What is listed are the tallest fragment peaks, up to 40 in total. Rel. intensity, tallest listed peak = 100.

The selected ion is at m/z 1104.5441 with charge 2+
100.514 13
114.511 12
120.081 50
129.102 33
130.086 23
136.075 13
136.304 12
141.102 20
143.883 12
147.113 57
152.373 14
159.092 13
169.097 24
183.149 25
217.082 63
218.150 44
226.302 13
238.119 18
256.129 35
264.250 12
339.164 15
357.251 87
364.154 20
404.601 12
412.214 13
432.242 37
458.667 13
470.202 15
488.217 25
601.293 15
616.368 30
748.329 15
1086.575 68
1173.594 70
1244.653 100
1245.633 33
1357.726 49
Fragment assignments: 147.113 is y1 | 218.150 is y2 | 432.242 is y4 | 616.368 is y6 | 1086.575 is y11 | 1173.594 is y12 | 1244.653 is y13 | 1357.726 is y14 | 217.082 is b2 | 364.154 is b3 | 129.102 is y1-H2O | 130.086 is y1-NH3 | 141.102 is internal-PA-CO | 169.097 is internal-PA | 238.119 is internal-PAS-H2O | 256.129 is internal-PAS | 488.217 is internal-PASTM | 120.081 is imm(F)
Top candidate: SEFPASTMIASGGLQDALDVAK - 0.90
Formula: C95H154N24O34S; Species: Bacillus subtilis; Residues whose order the peaks leave open: S1-E2, P4-M8, G12-D16, A17-L18, D19-V20

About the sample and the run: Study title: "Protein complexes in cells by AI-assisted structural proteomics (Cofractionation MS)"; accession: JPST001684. This sample is of Bacillus subtilis subsp. subtilis str. 168 origin. Experimental condition: strain: 168. Protein digestion was performed with trypsin. Mass spectrometer used: Q Exactive.